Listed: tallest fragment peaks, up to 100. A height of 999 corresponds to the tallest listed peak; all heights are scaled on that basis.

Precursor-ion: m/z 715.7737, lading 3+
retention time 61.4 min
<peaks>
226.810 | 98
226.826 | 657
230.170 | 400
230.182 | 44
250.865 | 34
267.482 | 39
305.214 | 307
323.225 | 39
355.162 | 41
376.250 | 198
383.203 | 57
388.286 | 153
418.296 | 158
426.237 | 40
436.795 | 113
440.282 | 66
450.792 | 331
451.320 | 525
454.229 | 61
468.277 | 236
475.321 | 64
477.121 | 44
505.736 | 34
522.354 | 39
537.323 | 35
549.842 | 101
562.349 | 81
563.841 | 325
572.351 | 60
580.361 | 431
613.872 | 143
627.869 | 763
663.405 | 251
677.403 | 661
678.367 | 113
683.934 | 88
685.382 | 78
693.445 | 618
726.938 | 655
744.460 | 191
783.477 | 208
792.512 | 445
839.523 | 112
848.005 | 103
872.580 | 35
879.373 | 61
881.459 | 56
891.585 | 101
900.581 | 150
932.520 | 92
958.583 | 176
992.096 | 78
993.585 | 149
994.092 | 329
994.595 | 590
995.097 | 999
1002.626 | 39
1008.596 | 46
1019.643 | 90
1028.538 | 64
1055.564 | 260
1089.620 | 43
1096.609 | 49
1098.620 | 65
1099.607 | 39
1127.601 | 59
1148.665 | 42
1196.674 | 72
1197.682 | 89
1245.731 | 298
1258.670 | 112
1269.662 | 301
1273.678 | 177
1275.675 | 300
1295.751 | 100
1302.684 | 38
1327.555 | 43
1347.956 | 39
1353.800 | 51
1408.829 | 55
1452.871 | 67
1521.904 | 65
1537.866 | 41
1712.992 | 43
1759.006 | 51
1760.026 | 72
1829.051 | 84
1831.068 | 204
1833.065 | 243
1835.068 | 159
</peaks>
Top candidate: (tmtpro)-YK(tmtpro)PEQVVIEK(tmtpro)
Conf.: confident
PTMs: a TMTpro tag on the N-terminus, a TMTpro tag on K2 and a TMTpro tag on K10; Mass error: -1.6 ppm; Cleavages seen: 8 of 9; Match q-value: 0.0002; Organism: Bdellovibrio bacteriovorus
Assigned peaks: 305.214 -> whole tag, 355.162 -> internal PEQ, 440.282 -> a1, 450.792 -> b2^2, 451.320 -> y1, 454.229 -> internal PEQV, 468.277 -> b1, 562.349 -> y2-18, 563.841 -> b4^2, 580.361 -> y2, 627.869 -> b5^2, 677.403 -> b6^2, 693.445 -> y3, 726.938 -> b7^2, 783.477 -> b8^2, 792.512 -> y4, 839.523 -> y9^2, 848.005 -> b9^2, 872.580 -> a2, 891.585 -> y5, 900.581 -> b2, 1019.643 -> y6, 1245.731 -> y8, 1353.800 -> b6, 1452.871 -> b7

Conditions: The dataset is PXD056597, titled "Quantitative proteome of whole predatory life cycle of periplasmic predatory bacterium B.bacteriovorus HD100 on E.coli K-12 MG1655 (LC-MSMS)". organism=Bdellovibrio bacteriovorus HD100. The sample: strain: HD100 and K-12 MG1655; material: cell pellet; genotype: wild type; medium: Ca/HEPES buffer. Cleavage enzyme: trypsin. Instrument: Orbitrap Fusion Lumos.